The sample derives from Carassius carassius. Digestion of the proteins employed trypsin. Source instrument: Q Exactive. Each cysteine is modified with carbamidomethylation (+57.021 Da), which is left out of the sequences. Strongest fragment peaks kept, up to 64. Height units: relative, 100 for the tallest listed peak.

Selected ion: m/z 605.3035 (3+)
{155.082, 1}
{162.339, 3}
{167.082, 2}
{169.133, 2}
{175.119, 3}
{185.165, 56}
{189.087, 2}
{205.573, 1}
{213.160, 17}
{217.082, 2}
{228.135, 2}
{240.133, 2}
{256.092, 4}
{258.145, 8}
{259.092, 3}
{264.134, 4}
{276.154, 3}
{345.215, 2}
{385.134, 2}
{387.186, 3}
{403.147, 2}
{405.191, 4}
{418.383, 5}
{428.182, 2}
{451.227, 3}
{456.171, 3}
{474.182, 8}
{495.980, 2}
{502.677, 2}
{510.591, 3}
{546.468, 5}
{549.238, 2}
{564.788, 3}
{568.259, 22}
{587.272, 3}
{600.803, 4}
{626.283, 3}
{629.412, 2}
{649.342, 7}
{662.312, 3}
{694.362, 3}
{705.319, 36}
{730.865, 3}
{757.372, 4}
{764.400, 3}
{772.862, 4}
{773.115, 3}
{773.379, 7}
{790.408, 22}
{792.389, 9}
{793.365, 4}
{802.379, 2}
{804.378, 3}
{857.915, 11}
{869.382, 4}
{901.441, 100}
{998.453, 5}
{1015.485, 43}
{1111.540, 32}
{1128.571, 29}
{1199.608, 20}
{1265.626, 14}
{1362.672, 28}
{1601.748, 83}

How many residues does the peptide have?
A total of 16 residues.

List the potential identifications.
VLGSEEALNPVHYEEK (0.99)

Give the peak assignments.
* 901.441 = y7
* 1601.748 = y14
* 185.165 = a2
* 1015.485 = y8
* 705.319 = y5
* 1111.540 = y9-NH3
* 1128.571 = y9
* 568.259 = y4
* 1199.608 = y10
* 213.160 = b2
* 857.915 = y15++
* 258.145 = y2-H2O
* 998.453 = y8-NH3
* 405.191 = y3
* 772.862 = y13++
* 451.227 = y7++
* 259.092 = internal EE
* 387.186 = y3-H2O
* 276.154 = y2
* 804.378 = y6
* 564.788 = y9++
* 403.147 = internal GSEE
* 189.087 = internal SE-CO
* 217.082 = internal SE
* 228.135 = internal LN

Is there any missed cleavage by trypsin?
There are none.

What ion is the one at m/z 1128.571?
The peak at m/z 1128.571 comes from y9, that is, the last 9 residues (LNPVHYEEK), charge 1+.

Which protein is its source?
Amine oxidase (LOC113108170, A0A6P6Q019, Carassius auratus), residues 404 to 419.